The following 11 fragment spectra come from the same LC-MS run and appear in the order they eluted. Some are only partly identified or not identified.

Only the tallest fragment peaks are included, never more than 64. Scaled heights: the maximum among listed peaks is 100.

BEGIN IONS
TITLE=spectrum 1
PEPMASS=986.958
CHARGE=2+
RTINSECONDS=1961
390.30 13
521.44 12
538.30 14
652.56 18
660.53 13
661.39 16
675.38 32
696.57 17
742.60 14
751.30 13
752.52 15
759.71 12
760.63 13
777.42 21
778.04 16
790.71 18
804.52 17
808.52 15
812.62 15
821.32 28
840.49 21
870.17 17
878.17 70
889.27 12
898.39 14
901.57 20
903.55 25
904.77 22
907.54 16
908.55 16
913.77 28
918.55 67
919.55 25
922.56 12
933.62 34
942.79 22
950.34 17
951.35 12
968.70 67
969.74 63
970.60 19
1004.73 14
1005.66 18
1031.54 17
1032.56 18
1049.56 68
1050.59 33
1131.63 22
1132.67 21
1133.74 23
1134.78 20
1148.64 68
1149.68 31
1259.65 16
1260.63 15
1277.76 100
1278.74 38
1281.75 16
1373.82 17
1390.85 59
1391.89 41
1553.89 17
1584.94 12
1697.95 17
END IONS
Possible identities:
  FANSYLEVMNERENQ[Deamidated]K (confidence 80%)
  FANSYLEVMNEREN[Deamidated]QK (confidence 10%)
Measured neutral mass: 1971.901 Da
Peaks accounted for, assuming the first: y3 (390.30) | y5 (675.38) | y6 (804.52) | y7 (918.55) | y8 (1049.56) | y9 (1148.64) | y10 (1277.76) | y11 (1390.85) | y12 (1553.89) | y12(2+) (777.42) | y14(2+) (878.17) | y15(2+) (913.77) | b6 (696.57) | b14 (1697.95) | y7-NH3 (901.57) | y8-H2O (1031.54) | y8-NH3 (1032.56) | y9-NH3 (1131.63) | y10-H2O (1259.65) | b7-NH3 (808.52) | b8-NH3 (907.54) | y7 13C (919.55) | y8 13C (1050.59) | y9 13C (1149.68) | y10 13C (1278.74) | y11 13C (1391.89)

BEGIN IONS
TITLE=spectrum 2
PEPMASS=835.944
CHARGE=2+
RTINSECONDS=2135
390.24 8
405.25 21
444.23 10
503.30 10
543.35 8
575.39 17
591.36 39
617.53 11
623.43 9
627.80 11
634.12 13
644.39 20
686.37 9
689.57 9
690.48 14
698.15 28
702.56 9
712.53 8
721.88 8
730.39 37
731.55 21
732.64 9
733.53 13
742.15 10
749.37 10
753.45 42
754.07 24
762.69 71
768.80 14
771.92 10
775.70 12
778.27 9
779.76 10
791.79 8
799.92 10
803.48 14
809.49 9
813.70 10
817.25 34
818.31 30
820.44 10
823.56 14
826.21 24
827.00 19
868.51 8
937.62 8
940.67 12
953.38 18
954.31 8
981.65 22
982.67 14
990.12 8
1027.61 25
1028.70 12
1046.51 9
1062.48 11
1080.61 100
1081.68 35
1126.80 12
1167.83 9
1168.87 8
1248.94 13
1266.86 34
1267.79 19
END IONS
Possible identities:
  GMIN[Deamidated]KVSHLVSVKEQ[Deamidated] (confidence 98%)
Modified residues: deamidation on N4 and deamidation on Q15; Backbone bonds with an ion: 10 of 14; Measured neutral mass: 1669.873 Da
Peaks accounted for: y3 (405.25) | y5 (591.36) | y6 (690.48) | y7 (803.48) | y8 (940.67) | y9 (1027.61) | y10 (1126.80) | y13(2+) (742.15) | b6 (644.39) | b8 (868.51) | b9 (981.65) | b10 (1080.61) | b11 (1167.83) | b12 (1266.86) | b14(2+) (762.69) | b9 13C (982.67) | y9 13C (1028.70) | b10 13C (1081.68) | b11 13C (1168.87) | b12 13C (1267.79)

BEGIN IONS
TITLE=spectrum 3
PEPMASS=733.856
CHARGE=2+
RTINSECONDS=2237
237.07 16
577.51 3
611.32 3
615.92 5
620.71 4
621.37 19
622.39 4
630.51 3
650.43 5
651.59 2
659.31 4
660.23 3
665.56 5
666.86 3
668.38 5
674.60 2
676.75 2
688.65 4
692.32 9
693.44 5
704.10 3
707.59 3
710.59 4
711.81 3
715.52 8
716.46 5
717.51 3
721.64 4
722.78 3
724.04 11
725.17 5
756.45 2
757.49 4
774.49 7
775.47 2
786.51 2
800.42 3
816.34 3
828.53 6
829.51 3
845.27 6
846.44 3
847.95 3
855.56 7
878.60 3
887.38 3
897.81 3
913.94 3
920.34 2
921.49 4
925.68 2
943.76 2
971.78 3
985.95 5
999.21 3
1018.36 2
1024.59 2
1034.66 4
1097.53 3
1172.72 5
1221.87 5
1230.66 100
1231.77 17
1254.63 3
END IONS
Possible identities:
  HVPVFISEDMVGH (confidence 99%)
Modified residues: none; Backbone bonds with an ion: 6 of 12; Measured neutral mass: 1465.697 Da
Peaks accounted for: y7 (774.49) | y8 (887.38) | y9 (1034.66) | y11 (1230.66) | b2 (237.07) | b9 (1024.59) | b11 (1254.63) | y7-H2O (756.45) | y7 13C (775.47) | y11 13C (1231.77)

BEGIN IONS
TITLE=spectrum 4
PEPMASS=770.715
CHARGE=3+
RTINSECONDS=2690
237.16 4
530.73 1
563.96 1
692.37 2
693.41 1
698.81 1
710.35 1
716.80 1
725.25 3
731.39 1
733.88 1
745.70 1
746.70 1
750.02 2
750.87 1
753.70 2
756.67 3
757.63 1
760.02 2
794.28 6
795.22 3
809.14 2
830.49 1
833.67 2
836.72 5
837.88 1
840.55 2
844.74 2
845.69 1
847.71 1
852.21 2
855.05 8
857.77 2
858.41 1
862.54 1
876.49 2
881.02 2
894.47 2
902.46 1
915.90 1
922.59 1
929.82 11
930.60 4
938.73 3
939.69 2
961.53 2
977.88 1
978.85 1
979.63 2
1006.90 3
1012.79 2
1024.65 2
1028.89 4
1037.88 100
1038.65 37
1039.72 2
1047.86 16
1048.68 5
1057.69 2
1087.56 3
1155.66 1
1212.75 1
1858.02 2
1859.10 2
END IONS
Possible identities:
  HVPVFISEDMVGHKLGEFAPT (confidence 99%)
Modified residues: none; Backbone bonds with an ion: 3 of 20; Measured neutral mass: 2309.123 Da
Peaks accounted for: y19(2+) (1037.88) | b2 (237.16) | b17(2+) (938.73) | b19(2+) (1047.86) | b15-H2O(2+) (836.72) | b17-H2O (1858.02) | b17-H2O(2+) or b17-NH3(2+) (929.82) | b17-H2O 13C (1859.10)

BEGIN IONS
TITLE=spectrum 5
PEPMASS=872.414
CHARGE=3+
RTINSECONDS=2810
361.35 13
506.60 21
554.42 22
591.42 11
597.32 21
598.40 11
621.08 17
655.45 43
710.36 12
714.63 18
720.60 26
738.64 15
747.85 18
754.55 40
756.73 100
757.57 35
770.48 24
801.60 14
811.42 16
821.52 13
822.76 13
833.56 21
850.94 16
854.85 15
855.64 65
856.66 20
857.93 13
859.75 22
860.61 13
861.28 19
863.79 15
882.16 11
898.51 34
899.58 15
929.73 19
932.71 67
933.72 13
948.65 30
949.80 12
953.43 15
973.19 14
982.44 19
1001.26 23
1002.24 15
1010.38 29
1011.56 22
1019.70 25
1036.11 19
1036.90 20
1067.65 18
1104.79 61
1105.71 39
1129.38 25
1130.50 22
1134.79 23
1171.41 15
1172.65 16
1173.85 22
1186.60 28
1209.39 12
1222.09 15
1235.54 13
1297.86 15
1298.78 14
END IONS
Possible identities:
  AAGTTTVKNFLPGADC[Carbamidomethyl]LSTIDC[Carbamidomethyl]FR (confidence 90%)
Modified residues: carbamidomethylation on C16 and carbamidomethylation on C22; Backbone bonds with an ion: 7 of 23; Measured neutral mass: 2614.220 Da
Peaks accounted for: y4 (597.32) | y5 (710.36) | y6 (811.42) | y7 (898.51) | y9 (1171.41) | y13(2+) (756.73) | b11 (1104.79) | b17(2+) (859.75) | b19(2+) (953.43) | b20(2+) (1010.38) | b21(2+) (1067.65) | b13-H2O(2+) (621.08) | b20-H2O(2+) (1001.26) | y7 13C (899.58) | b11 13C (1105.71)

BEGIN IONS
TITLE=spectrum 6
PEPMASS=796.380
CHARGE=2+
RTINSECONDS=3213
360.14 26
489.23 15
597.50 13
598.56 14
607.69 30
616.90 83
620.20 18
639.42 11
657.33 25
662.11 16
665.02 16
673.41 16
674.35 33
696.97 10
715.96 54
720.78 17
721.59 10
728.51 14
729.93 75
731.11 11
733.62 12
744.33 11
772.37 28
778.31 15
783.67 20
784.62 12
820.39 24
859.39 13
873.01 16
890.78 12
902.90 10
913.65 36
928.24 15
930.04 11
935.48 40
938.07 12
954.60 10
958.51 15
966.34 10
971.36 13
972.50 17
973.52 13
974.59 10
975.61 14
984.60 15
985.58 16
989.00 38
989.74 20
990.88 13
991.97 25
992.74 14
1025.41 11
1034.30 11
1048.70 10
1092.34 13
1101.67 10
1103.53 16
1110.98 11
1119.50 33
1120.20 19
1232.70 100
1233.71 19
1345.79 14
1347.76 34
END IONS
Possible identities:
  MLDPSIDSLMNKLD (confidence 99%)
Modified residues: none; Backbone bonds with an ion: 9 of 13; Measured neutral mass: 1590.745 Da
Peaks accounted for: y4 (489.23) | y5 (620.20) | y7 (820.39) | y8 (935.48) | y11 (1232.70) | y11(2+) (616.90) | y12 (1347.76) | y12(2+) (674.35) | b3 (360.14) | b6 (657.33) | b7 (772.37) | b8 (859.39) | b9 (972.50) | b10 (1103.53) | b12 (1345.79) | b13(2+) (729.93) | b6-H2O (639.42) | a7 (744.33) | b9 13C (973.52) | y11 13C (1233.71)

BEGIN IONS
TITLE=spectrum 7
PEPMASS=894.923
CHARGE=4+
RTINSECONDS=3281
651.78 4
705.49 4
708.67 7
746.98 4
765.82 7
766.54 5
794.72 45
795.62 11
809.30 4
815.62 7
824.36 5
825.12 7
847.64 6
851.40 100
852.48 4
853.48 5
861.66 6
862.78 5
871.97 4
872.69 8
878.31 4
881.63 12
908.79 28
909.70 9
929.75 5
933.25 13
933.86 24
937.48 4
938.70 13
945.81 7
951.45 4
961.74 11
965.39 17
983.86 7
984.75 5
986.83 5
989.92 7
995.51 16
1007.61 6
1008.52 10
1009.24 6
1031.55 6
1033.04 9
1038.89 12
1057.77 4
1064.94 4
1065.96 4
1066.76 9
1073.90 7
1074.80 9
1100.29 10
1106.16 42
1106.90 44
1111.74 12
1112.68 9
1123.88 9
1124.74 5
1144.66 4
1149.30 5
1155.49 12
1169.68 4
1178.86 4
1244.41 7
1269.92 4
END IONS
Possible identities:
  IFSDMMQGKEYDDSIDLGDIEALQGVSKFPAR as its M+1 isotope (confidence 45%)
  IFSDMMQ[Deamidated]GKEYDDSIDLGDIEALQGVSKFPAR (confidence 15%)
  IFSDMMQGKEYDDSIDLGDIEALQ[Deamidated]GVSKFPAR (confidence 15%)
  other (confidence 25%)
Measured neutral mass: 3575.663 Da (M+1 peak)
Peaks accounted for, assuming the first: y6 (705.49) | y15(2+) (794.72) | y16(2+) (851.40) | y18(2+) (965.39) | y19(2+) (1008.52) | y21(2+) (1123.88) | y28(3+) (1038.89) | y30(3+) (1106.16) | b7 (853.48) | b16(2+) (938.70) | y17(2+) or y25(3+) (908.79)

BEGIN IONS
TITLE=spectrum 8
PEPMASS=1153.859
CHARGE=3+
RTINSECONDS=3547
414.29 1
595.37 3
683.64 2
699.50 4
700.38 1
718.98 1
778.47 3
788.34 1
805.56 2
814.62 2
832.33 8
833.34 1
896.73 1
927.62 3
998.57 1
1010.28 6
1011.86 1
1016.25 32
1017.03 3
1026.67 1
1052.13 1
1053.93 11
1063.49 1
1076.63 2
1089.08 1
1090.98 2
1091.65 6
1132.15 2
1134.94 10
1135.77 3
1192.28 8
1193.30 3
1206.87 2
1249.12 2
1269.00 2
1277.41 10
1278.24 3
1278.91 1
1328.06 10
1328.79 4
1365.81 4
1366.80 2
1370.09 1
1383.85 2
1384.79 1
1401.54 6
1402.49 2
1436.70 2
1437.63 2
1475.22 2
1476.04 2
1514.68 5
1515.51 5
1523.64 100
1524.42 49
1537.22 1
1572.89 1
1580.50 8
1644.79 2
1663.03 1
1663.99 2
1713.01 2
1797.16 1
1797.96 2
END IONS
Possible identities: unknown
Measured neutral mass: 3458.555 Da

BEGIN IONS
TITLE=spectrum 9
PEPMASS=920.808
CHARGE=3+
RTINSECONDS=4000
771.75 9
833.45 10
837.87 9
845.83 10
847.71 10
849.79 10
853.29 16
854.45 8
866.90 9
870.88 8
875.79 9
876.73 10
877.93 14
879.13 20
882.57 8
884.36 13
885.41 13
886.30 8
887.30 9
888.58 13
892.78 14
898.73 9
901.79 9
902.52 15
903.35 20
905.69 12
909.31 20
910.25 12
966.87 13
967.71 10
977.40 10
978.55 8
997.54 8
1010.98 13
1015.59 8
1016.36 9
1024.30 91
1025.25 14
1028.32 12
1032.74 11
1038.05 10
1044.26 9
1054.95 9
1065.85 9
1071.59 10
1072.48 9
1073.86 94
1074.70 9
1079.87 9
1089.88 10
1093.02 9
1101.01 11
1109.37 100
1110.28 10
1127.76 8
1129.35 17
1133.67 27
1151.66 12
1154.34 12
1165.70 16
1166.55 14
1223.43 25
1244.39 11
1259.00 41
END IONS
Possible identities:
  MLADLAVNDLTAFNQ[Deamidated]LADAAKAQLNK (confidence 25%)
  MLADLAVNDLTAFN[Deamidated]QLADAAKAQLNK (confidence 20%)
  MLADLAVNDLTAFNQLADAAKAQ[Deamidated]LNK (confidence 15%)
  MLADLAVNDLTAFNQLADAAKAQLN[Deamidated]K (confidence 15%)
  other (confidence 25%)
Measured neutral mass: 2759.402 Da
Peaks accounted for, assuming the first: y19(2+) (1024.30) | y20(2+) (1073.86) | y21(2+) (1109.37) | y22(2+) (1165.70) | y23(2+) (1223.43) | y24(2+) (1259.00)

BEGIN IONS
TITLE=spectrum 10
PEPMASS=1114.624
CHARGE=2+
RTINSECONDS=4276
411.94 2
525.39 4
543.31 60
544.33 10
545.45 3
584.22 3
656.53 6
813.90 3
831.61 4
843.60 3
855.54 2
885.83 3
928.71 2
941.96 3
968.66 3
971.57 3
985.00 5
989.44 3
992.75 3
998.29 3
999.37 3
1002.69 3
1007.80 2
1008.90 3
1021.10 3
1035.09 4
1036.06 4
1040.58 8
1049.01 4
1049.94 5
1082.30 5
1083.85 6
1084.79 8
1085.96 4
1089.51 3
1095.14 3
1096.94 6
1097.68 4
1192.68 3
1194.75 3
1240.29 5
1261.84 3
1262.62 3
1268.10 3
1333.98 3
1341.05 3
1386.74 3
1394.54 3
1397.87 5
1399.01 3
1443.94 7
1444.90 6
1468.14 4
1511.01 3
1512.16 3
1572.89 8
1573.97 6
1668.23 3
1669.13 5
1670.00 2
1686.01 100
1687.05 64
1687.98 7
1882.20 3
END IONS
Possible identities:
  LQFTDILGTIKNVEIPVSQL (confidence 99%)
Modified residues: none; Backbone bonds with an ion: 7 of 19; Measured neutral mass: 2227.233 Da
Peaks accounted for: y5 (543.31) | y6 (656.53) | y13 (1397.87) | y14 (1511.01) | b7 (831.61) | b9 (989.44) | b13 (1443.94) | b14 (1572.89) | b15 (1686.01) | b17 (1882.20) | y5-H2O (525.39) | b9-H2O (971.57) | b10-H2O (1084.79) | y5 13C (544.33) | b10-H2O 13C (1085.96) | y13 13C (1399.01) | b13 13C (1444.90) | y14 13C (1512.16) | b14 13C (1573.97) | b15 13C (1687.05)

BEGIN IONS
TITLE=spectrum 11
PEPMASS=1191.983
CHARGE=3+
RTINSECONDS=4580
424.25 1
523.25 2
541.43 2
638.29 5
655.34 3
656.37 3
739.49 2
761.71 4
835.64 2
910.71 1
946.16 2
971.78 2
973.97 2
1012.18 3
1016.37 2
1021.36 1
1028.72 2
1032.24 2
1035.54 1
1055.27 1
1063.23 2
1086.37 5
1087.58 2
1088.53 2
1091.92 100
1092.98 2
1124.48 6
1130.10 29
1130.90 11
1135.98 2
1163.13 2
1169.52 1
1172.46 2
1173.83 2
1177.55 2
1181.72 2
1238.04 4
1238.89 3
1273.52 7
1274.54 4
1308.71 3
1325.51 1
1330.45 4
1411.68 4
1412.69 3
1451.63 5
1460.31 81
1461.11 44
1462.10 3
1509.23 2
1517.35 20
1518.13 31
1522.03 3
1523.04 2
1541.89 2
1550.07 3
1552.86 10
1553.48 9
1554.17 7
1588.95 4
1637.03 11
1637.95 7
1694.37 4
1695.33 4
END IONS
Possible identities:
  SVDPAANPYLALSVLLAAGLDGIKN[Deamidated]KLEAPAPIDR (confidence 80%)
  other (confidence 20%)
Measured neutral mass: 3572.927 Da
Peaks accounted for: y7 (739.49) | y20(2+) (1032.24) | y26(2+) (1330.45) | y27(2+) (1411.68) | y28(2+) (1460.31) | y28(3+) (973.97) | y29(2+) (1517.35) | y29(3+) (1012.18) | y30(2+) (1552.86) | y32(2+) (1637.03) | y32(3+) (1091.92) | y33(2+) (1694.37) | y33(3+) (1130.10) | b6 (541.43) | b7 (655.34) | b7-NH3 (638.29)

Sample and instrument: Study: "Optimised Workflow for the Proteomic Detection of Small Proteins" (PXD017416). Sample source (organism): Bacillus subtilis subsp. subtilis str. 168. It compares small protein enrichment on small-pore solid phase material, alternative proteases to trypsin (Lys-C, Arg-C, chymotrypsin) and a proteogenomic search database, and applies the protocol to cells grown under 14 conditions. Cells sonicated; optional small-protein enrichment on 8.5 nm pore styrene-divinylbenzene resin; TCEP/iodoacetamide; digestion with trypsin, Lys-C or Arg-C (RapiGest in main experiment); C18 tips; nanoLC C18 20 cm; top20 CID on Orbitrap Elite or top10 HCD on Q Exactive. The sample: strain: 168 trp+; material: cells (intracellular proteins); extract: Arg-C digest; method: LTQ Orbitrap Elite, CID. Enzyme: trypsin. Fragmentation was carried out by CID. Fragment m/z values are accurate only to about 0.5.